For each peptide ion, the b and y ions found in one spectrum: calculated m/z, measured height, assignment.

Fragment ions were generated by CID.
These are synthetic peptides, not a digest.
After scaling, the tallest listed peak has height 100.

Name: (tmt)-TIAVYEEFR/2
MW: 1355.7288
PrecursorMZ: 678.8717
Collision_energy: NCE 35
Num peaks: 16
322.187 88 y2
331.218 17 b1
372.172 1 y5++
444.302 21 b2
451.230 27 y3
515.339 25 b3
580.273 3 y4
614.407 41 b4
743.336 12 y5
777.471 23 b5
842.404 11 y6
906.513 46 b6
913.441 26 y7
1026.526 23 y8
1035.556 100 b7
1182.624 13 b8

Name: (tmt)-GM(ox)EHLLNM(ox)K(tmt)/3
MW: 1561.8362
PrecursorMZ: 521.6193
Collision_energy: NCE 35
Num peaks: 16
319.181 4 y3++
350.668 18 b4++
375.723 7 y4++
376.276 5 y1
407.210 21 b5++
432.265 5 y5++
463.752 7 b6++
500.794 100 y6++
563.270 2 b3
594.291 2 b8++
637.354 13 y3
638.833 4 y8++
700.329 7 b4
750.438 7 y4
813.413 1 b5
863.522 1 y5

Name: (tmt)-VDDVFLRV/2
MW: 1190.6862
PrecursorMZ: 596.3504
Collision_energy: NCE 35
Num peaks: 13
274.187 1 y2
329.239 5 b1
387.271 2 y3
444.266 35 b2
534.340 17 y4
537.811 38 b7++
559.292 100 b3
633.408 84 y5
658.361 17 b4
748.435 30 y6
805.429 25 b5
863.462 11 y7
918.513 14 b6

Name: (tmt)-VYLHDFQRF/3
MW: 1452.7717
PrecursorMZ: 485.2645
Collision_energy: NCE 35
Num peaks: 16
322.187 3 y2
329.239 4 b1
371.726 47 b4++
425.204 45 y6++
429.240 77 b5++
450.246 17 y3
492.302 22 b2
502.774 5 b6++
563.277 2 y8++
566.803 6 b7++
597.314 48 y4
605.386 100 b3
644.854 3 b8++
712.341 87 y5
742.445 1 b4
849.400 6 y6

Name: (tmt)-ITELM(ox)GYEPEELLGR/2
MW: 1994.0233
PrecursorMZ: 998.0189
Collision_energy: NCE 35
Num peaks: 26
343.254 14 b1
345.224 3 y3
444.302 10 b2
458.309 16 y4
573.345 43 b3
587.351 21 y5
686.429 36 b4
716.394 1 y6
813.446 100 y7
826.895 10 y14++
833.464 17 b5
890.485 5 b6
942.489 21 y8
1053.549 16 b7
1105.552 11 y9
1162.574 47 y10
1182.591 61 b8
1309.609 15 y11
1408.687 10 b10
1422.693 18 y12
1537.729 9 b11
1551.736 6 y13
1650.813 4 b12
1652.784 25 y14
1763.897 5 b13
1820.919 5 b14

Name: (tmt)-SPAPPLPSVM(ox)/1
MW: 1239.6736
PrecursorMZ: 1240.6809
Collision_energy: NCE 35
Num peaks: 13
449.206 7 y4
485.292 19 b3
562.291 1 y5
582.345 3 b4
659.343 1 y6
679.398 1 b5
756.396 100 y7
792.482 97 b6
827.433 2 y8
889.534 2 b7
924.486 45 y9
976.567 14 b8
1075.635 89 b9

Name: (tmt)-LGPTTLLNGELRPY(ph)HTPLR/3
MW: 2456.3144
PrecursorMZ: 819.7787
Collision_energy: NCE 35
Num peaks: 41
288.203 2 y2
343.254 9 b1
385.256 11 y3
400.276 8 b2
433.700 3 y6++
482.226 3 y7++
486.303 9 y4
497.328 1 b3
560.277 11 y8++
598.376 4 b4
616.819 16 y9++
623.362 11 y5
681.340 4 y10++
699.424 12 b5
709.851 18 y11++
747.946 100 b12++
766.872 27 y12++
796.472 7 b13++
812.508 5 b6
823.414 2 y13++
866.392 3 y6
879.956 4 y14++
917.987 6 b14++
925.592 11 b7
930.480 5 y15++
963.445 69 y7
981.004 7 y16++
986.516 13 b15++
1029.530 9 y17++
1037.040 4 b16++
1039.635 8 b8
1058.041 15 y18++
1085.567 5 b17++
1096.656 5 b9
1119.546 4 y8
1142.109 26 b18++
1225.699 21 b10
1232.630 2 y9
1338.783 6 b11
1418.694 1 y11
1494.884 2 b12

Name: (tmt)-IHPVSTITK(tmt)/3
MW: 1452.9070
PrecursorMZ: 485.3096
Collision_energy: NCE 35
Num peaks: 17
289.187 5 b3++
295.707 1 y3++
338.721 57 b4++
343.254 6 b1
376.276 22 y1
382.237 15 b5++
389.747 1 y5++
432.761 22 b6++
477.323 100 y2
480.313 13 b2
489.303 1 b7++
539.827 17 b8++
590.407 16 y3
676.434 8 b4
691.455 10 y4
763.466 2 b5
778.487 47 y5

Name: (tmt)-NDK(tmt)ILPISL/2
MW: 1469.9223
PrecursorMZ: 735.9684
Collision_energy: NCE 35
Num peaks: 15
344.213 3 b1
429.271 15 y4
459.240 30 b2
465.295 34 b4++
521.837 96 b5++
542.355 5 y5
570.363 32 b6++
626.905 100 b7++
655.439 3 y6
670.421 50 b8++
816.498 4 b3
929.582 15 b4
1012.697 24 y7
1042.666 62 b5
1127.724 2 y8

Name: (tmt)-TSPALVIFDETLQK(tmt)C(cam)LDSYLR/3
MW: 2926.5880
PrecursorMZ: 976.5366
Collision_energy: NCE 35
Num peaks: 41
331.218 4 b1
418.250 5 b2
538.298 55 y4
586.340 7 b4
642.353 4 y8++
653.325 4 y5
699.424 15 b5
706.382 4 y9++
762.924 4 y10++
766.409 3 y6
798.492 20 b6
813.448 13 y11++
877.969 21 y12++
911.576 13 b7
926.440 11 y7
935.483 4 y13++
1001.585 9 b14++
1009.017 3 y14++
1058.645 5 b8
1065.559 8 y15++
1081.600 6 b15++
1115.093 6 y16++
1138.142 4 b16++
1171.635 4 y17++
1173.672 21 b9
1195.656 100 b17++
1207.154 2 y18++
1239.172 5 b18++
1255.680 11 y19++
1283.698 5 y8
1299.196 17 y20++
1302.714 5 b10
1320.703 1 b19++
1377.245 11 b20++
1403.762 2 b11
1411.756 3 y9
1516.846 1 b12
1524.841 2 y10
1625.888 1 y11
1644.905 2 b13
1754.931 2 y12